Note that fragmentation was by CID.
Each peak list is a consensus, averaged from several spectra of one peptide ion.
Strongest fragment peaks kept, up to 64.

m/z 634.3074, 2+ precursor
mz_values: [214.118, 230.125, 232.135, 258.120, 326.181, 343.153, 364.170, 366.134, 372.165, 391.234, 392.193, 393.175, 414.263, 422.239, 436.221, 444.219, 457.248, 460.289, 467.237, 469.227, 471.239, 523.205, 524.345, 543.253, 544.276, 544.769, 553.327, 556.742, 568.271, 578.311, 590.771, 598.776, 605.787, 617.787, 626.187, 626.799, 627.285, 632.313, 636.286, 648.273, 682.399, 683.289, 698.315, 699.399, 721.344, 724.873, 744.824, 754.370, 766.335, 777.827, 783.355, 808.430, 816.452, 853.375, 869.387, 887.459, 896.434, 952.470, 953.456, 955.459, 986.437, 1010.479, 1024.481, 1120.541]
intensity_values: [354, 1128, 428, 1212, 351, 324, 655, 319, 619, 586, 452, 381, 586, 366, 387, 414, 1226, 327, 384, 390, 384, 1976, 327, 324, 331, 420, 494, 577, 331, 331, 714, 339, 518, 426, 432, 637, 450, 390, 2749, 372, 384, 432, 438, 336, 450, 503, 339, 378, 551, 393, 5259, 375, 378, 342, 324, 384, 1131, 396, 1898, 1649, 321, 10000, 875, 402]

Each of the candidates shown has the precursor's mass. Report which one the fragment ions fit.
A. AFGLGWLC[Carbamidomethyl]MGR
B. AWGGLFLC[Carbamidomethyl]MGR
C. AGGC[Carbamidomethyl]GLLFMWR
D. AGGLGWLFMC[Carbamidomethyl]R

Option B. b and y ions that find a matching peak: 5 for A, 11 for B, 1 for C and 1 for D.

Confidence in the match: very high, 99%
Annotation:
y2: 232.14
y4: 523.21
y5: 636.29
y6: 783.36
y7: 896.43
y8: 953.46
y9: 1010.48
y10²⁺: 598.78
b2: 258.12
b4: 372.17
b6: 632.31
y6-NH3: 766.34
b5-H2O: 467.24
a2: 230.13